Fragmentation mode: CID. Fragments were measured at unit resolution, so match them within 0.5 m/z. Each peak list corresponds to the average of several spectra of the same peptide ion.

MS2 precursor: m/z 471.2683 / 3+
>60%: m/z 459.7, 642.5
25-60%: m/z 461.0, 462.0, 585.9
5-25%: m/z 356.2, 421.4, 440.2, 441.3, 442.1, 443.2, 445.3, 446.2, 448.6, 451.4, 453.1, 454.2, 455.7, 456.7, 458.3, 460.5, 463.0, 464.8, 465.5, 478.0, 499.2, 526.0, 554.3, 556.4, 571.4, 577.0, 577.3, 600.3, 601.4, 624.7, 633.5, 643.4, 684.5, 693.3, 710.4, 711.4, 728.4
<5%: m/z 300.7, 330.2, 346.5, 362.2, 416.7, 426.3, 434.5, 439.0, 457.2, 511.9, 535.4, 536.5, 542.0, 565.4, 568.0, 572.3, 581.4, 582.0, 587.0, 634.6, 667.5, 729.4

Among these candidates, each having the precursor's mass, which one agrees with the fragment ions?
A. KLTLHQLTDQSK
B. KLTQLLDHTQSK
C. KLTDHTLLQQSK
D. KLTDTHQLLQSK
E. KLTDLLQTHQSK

E. A count of matched b and y ions gives 8 for A, 9 for B, 9 for C, 8 for D and 16 for E.

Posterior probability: 99%
Fragment assignments:
mz,ion
362.2,y3 +QSK
499.2,y4 +H
600.3,y5 +T
728.4,y6 +Q
478.0,y8^2+ +LL
585.9,y10^2+ +TD
642.5,y11^2+ +L
458.3,b4
571.4,b5 +L
684.5,b6 +L
577.0,y10-H2O^2+
441.3,b4-NH3
554.3,b5-NH3
633.5,b11^2+ or y11-H2O^2+
572.3,b5 isotope
601.4,y5 isotope
729.4,y6 isotope